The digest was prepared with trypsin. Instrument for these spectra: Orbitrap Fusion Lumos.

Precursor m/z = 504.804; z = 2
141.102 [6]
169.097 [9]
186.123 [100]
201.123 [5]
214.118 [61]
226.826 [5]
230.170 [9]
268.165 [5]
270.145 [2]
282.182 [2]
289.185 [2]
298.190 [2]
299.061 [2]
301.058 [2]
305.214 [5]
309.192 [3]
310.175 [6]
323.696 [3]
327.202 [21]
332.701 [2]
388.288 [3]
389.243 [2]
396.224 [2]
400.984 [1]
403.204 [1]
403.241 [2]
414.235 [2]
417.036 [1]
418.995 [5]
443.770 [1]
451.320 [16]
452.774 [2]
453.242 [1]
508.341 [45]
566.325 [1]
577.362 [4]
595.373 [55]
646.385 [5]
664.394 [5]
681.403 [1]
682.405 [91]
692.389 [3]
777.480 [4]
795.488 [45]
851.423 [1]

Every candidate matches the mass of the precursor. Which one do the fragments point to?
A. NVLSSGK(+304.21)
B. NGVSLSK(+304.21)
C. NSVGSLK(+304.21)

It's A: NVLSSGK(+304.21). Matches among the b and y ions: 8 for A, 1 for B and 1 for C.

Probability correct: 0.99
Peak assignments: 186.123 is a(2), 201.123 is internal LS, 214.118 is b(2), 305.214 is cleaved tag, 309.192 is b(3)-18, 310.175 is b(3)-17, 327.202 is b(3), 332.701 is y(4)-18^2, 389.243 is y(5)-18^2, 396.224 is b(4)-18, 414.235 is b(4), 451.320 is y(1), 508.341 is y(2), 577.362 is y(3)-18, 595.373 is y(3), 664.394 is y(4)-18, 682.405 is y(4), 777.480 is y(5)-18, 795.488 is y(5)